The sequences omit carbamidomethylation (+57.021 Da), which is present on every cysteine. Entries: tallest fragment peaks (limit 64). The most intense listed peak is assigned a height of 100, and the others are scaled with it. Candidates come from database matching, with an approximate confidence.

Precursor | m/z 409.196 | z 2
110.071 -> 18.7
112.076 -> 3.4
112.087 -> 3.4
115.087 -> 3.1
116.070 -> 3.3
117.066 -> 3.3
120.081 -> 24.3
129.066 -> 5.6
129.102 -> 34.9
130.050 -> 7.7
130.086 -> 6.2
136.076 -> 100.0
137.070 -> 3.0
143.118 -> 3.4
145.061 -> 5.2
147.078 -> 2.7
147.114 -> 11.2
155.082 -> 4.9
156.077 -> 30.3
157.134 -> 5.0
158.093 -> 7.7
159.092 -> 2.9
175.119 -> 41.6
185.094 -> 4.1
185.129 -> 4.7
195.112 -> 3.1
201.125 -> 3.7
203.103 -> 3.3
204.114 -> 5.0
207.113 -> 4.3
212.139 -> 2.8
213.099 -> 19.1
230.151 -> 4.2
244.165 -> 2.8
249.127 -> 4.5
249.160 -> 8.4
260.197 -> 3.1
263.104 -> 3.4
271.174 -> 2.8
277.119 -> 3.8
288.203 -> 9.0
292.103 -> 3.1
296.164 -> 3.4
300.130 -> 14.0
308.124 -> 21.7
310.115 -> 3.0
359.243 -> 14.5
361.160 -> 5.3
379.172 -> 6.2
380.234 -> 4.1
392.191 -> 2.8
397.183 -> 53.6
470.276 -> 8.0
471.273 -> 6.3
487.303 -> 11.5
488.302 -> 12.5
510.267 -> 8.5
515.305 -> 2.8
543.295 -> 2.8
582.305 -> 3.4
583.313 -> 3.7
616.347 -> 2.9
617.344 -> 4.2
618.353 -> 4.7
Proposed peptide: SGYIPSGH
ID confidence: very high
Modified residues: none
Intensity explained: 45%
Backbone bonds with an ion: 6 of 7
Protein match: Tensin-1 (TNS1, Q9HBL0)
Organism: Homo sapiens
Neutral mass: 816.377 Da
Peak labels:
110.071 immonium H
117.066 a2
136.076 immonium Y
145.061 b2
156.077 y1
185.094 internal PS
213.099 y2
300.130 y3
308.124 b3
379.172 y4-H2O
397.183 y4
510.267 y5

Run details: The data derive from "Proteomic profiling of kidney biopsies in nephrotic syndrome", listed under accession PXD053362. The sample was prepared from Homo sapiens. The protease here was trypsin. Which instrument and fragmentation? Orbitrap Exploris 480 and HCD.